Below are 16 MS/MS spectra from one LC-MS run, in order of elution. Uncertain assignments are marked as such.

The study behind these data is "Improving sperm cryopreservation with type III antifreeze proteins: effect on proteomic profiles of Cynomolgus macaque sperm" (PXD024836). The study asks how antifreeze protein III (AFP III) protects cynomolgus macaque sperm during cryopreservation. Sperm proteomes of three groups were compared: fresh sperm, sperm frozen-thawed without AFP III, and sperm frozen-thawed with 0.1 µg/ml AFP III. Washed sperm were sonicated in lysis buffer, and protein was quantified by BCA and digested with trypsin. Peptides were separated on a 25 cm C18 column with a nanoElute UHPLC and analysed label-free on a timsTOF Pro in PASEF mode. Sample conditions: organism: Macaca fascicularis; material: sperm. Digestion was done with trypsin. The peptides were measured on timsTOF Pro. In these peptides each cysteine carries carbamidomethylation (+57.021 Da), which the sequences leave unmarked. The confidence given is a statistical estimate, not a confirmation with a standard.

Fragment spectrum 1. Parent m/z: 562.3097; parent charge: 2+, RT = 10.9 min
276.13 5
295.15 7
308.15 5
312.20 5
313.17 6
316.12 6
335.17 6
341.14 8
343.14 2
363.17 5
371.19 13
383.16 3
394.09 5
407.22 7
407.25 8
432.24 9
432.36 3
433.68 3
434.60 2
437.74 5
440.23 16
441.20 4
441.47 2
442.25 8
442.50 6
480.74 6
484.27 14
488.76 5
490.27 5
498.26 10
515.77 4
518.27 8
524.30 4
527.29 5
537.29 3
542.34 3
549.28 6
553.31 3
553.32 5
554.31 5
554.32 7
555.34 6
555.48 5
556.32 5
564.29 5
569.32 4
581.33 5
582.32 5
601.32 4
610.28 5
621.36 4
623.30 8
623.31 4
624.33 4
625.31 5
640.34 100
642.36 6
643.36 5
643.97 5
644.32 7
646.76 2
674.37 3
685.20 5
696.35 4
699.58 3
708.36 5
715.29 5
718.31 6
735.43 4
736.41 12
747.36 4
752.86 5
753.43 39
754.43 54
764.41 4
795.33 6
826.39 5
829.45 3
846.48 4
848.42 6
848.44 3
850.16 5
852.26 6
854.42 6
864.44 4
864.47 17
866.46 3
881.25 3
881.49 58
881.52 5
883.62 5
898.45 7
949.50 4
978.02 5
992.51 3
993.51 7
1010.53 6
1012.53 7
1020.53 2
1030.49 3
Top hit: LEQLSLQHR (confidence 98%)
Modified residues: none
Calculated mass: 1122.6146 Da
Observed mass: 1122.605 Da
Assigned peaks:
y3: 440.23
y4: 553.32
y5: 640.34
y6: 753.43
y7: 881.49
y8: 1010.53
b3: 371.19
b4: 484.27
b8: 949.50
y6-H2O: 735.43
y6-NH3: 736.41
y7-NH3: 864.47
y7-H2O++: 432.24
p-H2O++: 553.31

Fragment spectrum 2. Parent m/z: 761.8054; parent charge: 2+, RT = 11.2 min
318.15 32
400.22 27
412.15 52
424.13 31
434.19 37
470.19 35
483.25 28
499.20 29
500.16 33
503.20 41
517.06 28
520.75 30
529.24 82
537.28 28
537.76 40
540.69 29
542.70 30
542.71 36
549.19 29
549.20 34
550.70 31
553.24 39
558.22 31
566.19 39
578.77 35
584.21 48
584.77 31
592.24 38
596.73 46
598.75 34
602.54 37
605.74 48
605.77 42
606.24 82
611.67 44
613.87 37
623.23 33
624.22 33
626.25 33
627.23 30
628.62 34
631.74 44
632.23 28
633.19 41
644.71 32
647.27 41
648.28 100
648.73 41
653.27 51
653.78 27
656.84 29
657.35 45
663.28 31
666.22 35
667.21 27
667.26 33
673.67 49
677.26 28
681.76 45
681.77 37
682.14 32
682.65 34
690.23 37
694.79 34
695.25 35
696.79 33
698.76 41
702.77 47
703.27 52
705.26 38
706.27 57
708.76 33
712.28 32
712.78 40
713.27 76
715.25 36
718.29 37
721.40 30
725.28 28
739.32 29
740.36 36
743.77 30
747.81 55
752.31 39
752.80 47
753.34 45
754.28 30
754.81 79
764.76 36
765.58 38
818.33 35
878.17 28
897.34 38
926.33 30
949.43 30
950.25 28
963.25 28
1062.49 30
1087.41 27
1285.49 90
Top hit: no peptide assigned
Observed mass: 1521.596 Da

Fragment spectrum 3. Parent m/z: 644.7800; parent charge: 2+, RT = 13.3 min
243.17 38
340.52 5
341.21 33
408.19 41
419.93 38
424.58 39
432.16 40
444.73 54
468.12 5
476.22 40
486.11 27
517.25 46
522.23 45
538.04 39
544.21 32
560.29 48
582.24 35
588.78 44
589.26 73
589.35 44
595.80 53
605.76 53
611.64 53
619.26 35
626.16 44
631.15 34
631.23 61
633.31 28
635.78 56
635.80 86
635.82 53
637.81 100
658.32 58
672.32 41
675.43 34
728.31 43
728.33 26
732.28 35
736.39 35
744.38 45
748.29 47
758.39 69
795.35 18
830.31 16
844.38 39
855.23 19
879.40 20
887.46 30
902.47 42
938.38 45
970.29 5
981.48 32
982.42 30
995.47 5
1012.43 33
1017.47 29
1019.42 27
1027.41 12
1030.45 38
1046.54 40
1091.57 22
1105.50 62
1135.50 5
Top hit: no peptide assigned
Observed mass: 1287.545 Da

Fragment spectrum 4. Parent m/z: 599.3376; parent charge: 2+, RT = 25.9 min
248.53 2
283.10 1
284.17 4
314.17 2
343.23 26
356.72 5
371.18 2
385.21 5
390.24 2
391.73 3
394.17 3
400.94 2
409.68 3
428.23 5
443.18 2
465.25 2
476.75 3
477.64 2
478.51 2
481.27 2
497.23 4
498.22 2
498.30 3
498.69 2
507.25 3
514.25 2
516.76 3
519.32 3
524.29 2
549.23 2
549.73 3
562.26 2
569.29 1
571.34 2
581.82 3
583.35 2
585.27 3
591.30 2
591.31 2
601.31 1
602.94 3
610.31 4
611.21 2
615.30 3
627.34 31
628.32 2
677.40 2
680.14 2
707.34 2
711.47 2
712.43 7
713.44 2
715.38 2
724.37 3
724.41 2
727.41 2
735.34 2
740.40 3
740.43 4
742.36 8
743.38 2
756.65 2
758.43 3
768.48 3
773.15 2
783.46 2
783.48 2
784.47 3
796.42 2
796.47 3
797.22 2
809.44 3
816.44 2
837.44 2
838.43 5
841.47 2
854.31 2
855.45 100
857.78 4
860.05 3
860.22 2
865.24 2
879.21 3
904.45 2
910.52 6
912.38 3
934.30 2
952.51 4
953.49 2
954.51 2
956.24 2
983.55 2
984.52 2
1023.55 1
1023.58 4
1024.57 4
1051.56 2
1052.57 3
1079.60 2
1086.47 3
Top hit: LDRLELDPVK (confidence 75%); alternatively other (confidence 25%)
Observed mass: 1196.661 Da
Assigned peaks:
y3: 343.23
y5: 571.34
b3: 385.21
b4: 498.30
b5: 627.34
b5++: 314.17
b6: 740.43
b7: 855.45
b7++: 428.23
b8: 952.51
b8++: 476.75
b9: 1051.56
b4-NH3: 481.27
b5-NH3: 610.31
b7-H2O: 837.44
b7-NH3: 838.43
a6: 712.43
a9: 1023.58

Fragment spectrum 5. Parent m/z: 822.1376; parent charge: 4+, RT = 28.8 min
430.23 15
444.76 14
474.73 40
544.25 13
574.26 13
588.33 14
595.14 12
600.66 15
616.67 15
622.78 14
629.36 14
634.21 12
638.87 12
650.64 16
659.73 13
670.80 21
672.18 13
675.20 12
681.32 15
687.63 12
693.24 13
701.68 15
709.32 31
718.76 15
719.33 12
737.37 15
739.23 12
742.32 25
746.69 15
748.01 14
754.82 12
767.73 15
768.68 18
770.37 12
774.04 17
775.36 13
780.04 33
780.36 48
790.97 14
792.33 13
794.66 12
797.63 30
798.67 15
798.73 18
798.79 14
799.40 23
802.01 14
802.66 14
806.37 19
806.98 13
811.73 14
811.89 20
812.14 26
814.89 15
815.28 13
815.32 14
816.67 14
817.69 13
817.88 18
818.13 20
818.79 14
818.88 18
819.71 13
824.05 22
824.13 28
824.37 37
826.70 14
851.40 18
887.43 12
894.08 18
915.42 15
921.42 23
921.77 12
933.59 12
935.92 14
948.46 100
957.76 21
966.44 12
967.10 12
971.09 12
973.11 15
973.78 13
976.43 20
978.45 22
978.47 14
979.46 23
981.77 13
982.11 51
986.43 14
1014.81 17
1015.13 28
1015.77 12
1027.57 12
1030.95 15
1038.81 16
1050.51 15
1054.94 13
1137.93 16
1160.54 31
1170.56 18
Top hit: no reliable match
Observed mass: 3284.521 Da

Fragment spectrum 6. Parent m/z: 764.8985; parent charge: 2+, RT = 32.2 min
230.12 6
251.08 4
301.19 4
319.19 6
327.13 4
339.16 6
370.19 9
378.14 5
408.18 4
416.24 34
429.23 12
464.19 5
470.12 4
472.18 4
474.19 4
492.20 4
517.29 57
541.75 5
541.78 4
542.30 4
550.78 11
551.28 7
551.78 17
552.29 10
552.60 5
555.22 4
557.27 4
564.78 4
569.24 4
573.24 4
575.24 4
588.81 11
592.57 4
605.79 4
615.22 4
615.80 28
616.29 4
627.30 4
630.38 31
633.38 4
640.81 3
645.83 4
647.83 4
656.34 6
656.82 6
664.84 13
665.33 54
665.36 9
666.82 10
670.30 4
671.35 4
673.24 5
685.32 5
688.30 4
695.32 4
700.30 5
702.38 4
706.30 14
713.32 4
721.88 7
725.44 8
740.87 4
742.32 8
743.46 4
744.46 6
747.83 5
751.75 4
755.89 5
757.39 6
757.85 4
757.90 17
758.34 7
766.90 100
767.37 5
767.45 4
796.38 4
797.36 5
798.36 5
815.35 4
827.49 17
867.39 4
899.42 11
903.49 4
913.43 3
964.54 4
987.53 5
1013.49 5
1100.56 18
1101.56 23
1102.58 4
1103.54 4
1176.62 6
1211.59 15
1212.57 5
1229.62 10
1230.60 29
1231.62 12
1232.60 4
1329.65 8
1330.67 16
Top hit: none found
Observed mass: 1527.782 Da

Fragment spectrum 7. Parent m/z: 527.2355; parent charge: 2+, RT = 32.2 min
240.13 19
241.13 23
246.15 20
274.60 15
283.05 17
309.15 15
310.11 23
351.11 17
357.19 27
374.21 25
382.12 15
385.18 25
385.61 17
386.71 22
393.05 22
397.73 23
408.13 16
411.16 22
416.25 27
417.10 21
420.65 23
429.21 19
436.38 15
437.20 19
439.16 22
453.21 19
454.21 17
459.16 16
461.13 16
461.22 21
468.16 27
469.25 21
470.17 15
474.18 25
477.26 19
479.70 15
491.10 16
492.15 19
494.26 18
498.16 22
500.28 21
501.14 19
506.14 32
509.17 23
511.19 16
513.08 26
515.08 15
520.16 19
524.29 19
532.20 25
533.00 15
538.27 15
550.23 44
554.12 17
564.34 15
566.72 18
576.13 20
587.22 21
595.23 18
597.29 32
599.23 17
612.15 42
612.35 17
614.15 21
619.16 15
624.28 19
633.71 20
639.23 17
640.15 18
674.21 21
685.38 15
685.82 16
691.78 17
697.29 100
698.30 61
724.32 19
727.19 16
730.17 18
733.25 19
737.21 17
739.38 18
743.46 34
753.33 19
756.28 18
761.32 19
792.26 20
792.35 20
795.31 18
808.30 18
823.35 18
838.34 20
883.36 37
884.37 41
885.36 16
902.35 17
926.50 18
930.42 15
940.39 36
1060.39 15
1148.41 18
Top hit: unassigned
Observed mass: 1052.456 Da

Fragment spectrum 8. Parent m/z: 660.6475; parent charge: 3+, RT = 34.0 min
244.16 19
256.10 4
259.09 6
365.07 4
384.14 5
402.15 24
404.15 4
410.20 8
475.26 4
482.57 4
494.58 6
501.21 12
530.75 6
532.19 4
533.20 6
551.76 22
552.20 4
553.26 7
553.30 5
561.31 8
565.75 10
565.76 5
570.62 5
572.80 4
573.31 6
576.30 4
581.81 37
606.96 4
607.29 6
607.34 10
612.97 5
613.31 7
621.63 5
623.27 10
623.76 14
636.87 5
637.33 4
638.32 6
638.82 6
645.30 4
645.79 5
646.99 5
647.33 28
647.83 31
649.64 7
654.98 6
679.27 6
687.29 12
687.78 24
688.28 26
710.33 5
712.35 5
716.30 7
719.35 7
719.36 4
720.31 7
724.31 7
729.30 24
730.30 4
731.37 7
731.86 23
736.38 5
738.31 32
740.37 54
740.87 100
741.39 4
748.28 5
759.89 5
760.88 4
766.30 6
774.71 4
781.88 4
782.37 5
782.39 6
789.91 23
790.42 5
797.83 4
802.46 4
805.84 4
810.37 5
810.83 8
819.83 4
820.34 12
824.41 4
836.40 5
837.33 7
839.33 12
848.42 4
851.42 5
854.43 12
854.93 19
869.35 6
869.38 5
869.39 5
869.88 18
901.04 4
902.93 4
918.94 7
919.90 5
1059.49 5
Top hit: (+42.01)-TEEVWMGTWRPHRPR (confidence 80%); alternatively other (confidence 20%)
Observed mass: 1978.921 Da
Assigned peaks:
y8++: 553.30
y9++: 581.81
y10++: 647.33
y11++: 740.37
y12++: 789.91
y13++: 854.43
y14++: 918.94
b3: 402.15
b4: 501.21
b5: 687.29
y9-H2O++: 572.80
y9-NH3++: 573.31
y10-H2O++: 638.32
y10-NH3++: 638.82
y11-H2O++: 731.37
y11-NH3++: 731.86
b3-H2O: 384.14
p-NH3+++: 654.98
y10++ isotope: 647.83
y13++ isotope: 854.93

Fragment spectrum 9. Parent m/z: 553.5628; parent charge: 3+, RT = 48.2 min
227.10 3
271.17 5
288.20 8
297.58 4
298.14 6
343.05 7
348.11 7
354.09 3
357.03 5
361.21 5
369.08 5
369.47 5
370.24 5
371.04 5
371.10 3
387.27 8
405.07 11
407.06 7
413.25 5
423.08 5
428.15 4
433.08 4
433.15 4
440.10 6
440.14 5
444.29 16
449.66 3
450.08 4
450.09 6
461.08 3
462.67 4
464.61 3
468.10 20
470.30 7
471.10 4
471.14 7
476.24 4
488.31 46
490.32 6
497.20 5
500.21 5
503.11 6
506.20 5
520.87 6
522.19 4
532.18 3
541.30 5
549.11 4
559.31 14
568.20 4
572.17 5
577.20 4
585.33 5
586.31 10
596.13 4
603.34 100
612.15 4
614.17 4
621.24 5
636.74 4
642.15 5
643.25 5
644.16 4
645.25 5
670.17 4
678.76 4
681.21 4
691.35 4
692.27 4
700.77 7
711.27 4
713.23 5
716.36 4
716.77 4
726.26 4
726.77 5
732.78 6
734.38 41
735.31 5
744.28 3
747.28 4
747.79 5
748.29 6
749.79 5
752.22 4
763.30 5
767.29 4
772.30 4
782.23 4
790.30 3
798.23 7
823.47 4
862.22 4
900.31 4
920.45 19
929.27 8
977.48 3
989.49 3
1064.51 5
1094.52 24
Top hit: none found
Observed mass: 1657.667 Da

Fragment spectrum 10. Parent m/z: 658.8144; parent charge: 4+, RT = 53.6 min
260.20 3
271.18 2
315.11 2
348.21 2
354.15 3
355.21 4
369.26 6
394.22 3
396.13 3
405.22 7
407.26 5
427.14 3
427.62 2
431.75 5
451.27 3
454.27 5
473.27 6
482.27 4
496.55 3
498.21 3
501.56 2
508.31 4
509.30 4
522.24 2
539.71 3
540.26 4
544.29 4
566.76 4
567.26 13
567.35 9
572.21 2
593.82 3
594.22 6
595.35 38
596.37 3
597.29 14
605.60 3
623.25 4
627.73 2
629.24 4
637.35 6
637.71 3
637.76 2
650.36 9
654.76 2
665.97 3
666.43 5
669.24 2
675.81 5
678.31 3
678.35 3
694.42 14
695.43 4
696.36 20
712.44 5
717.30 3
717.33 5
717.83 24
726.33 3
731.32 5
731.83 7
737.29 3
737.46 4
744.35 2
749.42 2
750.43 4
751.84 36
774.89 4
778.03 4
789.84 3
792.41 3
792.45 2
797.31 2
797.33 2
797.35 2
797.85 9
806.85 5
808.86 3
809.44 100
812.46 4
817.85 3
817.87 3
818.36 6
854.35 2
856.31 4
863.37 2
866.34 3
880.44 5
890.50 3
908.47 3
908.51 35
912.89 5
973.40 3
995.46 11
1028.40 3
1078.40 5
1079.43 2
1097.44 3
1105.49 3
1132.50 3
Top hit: no reliable match
Observed mass: 2631.228 Da

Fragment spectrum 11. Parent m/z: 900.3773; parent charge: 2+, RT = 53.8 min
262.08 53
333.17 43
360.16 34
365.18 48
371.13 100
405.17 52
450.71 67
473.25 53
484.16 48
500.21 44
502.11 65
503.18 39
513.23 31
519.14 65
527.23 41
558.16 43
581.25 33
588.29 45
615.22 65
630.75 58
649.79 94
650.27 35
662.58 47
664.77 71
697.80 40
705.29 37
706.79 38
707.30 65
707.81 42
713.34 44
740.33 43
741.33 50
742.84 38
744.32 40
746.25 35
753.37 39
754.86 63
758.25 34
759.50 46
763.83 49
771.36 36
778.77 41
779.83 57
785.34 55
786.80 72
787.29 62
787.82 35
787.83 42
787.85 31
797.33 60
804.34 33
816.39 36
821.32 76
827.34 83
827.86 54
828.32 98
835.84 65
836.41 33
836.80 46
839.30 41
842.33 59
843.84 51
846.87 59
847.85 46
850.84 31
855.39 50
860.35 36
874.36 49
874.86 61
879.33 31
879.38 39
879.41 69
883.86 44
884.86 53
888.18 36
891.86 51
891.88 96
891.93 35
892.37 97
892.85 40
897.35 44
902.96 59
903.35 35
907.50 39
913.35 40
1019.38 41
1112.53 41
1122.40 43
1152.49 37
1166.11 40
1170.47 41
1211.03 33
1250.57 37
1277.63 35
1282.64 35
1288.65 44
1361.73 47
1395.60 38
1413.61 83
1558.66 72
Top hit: unknown
Observed mass: 1798.740 Da

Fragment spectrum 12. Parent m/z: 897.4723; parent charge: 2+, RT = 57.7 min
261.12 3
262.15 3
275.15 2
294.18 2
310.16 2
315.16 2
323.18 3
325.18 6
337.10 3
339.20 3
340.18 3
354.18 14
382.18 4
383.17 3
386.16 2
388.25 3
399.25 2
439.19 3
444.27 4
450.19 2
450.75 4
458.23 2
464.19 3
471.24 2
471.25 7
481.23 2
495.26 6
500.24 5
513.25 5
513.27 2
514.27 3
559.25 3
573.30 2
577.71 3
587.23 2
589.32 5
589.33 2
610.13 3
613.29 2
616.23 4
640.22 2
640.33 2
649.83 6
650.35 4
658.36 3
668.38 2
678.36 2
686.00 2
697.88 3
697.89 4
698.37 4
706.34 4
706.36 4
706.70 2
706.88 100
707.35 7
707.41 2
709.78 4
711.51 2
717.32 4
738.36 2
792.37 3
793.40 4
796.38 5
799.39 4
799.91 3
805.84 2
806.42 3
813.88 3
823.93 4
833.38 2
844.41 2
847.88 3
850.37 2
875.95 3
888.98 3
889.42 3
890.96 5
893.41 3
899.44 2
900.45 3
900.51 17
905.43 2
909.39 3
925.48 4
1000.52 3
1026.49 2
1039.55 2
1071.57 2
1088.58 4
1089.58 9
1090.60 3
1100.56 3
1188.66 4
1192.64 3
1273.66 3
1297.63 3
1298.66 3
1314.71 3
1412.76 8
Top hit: unknown
Observed mass: 1792.930 Da

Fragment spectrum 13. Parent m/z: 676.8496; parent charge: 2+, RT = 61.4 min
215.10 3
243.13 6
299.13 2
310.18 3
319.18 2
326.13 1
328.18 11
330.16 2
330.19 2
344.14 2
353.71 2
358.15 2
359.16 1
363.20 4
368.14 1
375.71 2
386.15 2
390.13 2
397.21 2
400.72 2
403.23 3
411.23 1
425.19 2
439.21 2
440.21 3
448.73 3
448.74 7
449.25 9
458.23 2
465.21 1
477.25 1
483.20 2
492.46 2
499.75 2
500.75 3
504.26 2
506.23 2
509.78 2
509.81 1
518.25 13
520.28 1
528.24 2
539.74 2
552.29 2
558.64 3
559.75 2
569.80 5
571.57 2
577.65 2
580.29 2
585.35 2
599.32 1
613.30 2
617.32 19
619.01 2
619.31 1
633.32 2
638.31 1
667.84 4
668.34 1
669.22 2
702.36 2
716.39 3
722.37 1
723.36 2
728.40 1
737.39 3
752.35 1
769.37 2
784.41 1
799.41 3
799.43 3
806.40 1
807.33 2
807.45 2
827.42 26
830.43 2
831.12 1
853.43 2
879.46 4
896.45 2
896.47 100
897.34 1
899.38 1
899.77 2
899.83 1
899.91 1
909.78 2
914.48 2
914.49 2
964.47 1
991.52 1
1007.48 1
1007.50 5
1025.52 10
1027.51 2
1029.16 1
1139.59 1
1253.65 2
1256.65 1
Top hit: no reliable match
Observed mass: 1351.685 Da

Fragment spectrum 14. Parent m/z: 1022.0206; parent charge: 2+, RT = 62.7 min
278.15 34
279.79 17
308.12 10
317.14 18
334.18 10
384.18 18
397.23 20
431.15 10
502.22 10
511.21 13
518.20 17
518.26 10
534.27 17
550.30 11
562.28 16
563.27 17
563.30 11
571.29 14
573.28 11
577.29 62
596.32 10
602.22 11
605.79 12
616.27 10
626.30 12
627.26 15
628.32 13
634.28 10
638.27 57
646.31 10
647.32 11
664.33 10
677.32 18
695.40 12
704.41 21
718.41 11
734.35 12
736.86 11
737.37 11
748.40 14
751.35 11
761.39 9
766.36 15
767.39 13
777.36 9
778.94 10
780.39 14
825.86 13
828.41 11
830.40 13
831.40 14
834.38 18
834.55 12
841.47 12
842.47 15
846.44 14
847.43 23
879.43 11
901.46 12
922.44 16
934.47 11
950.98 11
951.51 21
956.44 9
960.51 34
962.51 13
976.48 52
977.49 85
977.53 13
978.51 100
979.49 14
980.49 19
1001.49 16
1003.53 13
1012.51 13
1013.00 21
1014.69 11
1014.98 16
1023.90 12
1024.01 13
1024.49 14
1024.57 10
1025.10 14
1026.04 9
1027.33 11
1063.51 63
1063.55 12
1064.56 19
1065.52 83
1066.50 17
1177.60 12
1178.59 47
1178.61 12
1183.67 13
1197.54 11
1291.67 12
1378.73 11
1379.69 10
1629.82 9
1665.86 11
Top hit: unassigned
Observed mass: 2042.027 Da
A peptide near this m/z would explain some peaks: VVSQYSSLLSPMSVNAVMK/2 at m/z 1020.52, with b6 664.33, y7 748.40, b9 977.53, b10 1064.56, b13 1379.69

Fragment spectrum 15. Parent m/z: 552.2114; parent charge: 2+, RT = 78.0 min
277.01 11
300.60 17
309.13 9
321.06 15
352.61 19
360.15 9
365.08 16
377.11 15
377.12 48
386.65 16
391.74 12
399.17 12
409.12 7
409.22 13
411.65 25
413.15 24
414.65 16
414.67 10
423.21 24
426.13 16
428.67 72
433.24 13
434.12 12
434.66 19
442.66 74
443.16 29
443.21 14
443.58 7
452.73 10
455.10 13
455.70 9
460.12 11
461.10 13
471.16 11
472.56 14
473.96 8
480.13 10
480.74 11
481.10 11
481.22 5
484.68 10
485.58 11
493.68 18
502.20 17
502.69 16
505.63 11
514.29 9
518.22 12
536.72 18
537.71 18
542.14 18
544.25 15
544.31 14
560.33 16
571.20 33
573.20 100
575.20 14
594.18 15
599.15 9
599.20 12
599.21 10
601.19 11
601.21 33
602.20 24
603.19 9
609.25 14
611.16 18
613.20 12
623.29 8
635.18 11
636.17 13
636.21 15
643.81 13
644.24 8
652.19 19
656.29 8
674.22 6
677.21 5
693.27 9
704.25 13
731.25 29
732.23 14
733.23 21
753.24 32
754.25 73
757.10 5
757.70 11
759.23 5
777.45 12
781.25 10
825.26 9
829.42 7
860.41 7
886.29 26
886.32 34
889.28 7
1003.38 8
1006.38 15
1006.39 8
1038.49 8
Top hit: unknown
Observed mass: 1102.408 Da

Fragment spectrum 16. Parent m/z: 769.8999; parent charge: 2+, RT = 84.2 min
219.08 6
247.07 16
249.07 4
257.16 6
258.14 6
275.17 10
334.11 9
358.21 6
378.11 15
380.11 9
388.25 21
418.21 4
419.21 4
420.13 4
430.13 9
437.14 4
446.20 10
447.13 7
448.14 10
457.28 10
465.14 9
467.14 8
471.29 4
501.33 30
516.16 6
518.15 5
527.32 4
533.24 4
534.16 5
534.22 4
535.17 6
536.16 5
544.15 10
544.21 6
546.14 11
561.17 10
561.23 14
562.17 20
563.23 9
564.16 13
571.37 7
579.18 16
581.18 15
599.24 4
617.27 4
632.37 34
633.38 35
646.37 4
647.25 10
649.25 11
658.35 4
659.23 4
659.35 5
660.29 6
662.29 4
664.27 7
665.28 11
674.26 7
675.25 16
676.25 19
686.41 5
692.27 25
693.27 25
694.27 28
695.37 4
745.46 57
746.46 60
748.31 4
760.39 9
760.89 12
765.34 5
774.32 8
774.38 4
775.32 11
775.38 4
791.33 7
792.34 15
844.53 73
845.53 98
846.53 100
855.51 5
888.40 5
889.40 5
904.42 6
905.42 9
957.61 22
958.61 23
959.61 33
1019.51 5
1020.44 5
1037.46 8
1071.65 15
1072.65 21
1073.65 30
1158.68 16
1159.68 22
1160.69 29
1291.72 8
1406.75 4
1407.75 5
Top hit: unassigned
Observed mass: 1537.785 Da